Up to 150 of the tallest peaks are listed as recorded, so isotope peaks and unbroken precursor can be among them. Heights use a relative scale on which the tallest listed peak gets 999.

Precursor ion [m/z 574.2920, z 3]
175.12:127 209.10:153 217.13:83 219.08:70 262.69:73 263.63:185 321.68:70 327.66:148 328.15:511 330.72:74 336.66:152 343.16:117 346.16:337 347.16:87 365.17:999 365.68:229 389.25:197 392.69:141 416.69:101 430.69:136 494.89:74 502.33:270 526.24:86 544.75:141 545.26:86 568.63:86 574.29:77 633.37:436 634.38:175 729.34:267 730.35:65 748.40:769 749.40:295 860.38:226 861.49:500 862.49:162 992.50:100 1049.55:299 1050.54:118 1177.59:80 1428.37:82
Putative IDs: {"HAHPTQGMLDMLTIR": "99%"}
Elemental formula: C73H121N23O21S2
Share of listed intensity explained: 86%
Backbone bonds with an ion: 11 of 14
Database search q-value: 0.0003
Neutral mass: 1719.854 Da
Residues the ladder does not order: H1-A2, P4-T5, T13-I14
Assigned peaks: y1 (175.12) | y3 (389.25) | y4 (502.33) | y5 (633.37) | y6 (748.40) | y7 (861.49) | y9 (1049.55) | y10 (1177.59) | b2 (209.10) | b3 (346.16) | b6^2 (336.66) | b7 (729.34) | b7^2 (365.17) | b8 (860.38) | b8^2 (430.69) | b10^2 (544.75) | b3-18 (328.15) | b5-18 (526.24) | b5-18^2 (263.63) | b6-18^2 (327.66) | b3 M+1 (347.16) | b7^2 M+1 (365.68) | b10^2 M+1 (545.26) | y5 M+1 (634.38) | b7 M+1 (730.35) | y6 M+1 (749.40) | y7 M+1 (862.49) | y9 M+1 (1050.54)

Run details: Enzymatic digestion was performed using trypsin. Instrument used: Orbitrap Exploris 480. Fragmentation used: HCD.